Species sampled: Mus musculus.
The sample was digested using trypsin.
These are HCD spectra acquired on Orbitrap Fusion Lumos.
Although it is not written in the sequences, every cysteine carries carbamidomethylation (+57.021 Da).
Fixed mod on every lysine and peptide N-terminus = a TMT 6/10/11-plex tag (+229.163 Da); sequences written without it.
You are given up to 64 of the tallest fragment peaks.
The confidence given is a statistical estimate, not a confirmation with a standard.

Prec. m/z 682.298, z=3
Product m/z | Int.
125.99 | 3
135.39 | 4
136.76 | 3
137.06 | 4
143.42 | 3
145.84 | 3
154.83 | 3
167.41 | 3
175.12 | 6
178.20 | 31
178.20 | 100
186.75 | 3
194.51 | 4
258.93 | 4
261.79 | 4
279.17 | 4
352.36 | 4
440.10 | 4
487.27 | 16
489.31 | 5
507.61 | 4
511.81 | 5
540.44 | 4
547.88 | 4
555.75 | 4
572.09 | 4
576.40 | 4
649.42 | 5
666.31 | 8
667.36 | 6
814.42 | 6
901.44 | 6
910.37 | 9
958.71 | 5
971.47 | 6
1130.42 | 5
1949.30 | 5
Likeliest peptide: QEPTESSM(+15.99)EDSSTTDR
Estimated confidence: 0.90
PTMs: oxidation on M8
Calculated mass: 2043.8742 Da
Intensity explained: 19%
Cleavages seen: 6 of 15
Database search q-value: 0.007
Protein match: B-TFIID TATA-box binding protein associated factor 1 (Btaf1, E9QAE3)
Residues whose order the peaks leave open: Q1-E2, P3-E5, S7-M8, E9-D10, S11-D15
Assigned peaks:
175.12,y1
666.31,y6
910.37,y8
487.27,b2
814.42,b5
901.44,b6
667.36,b4-H2O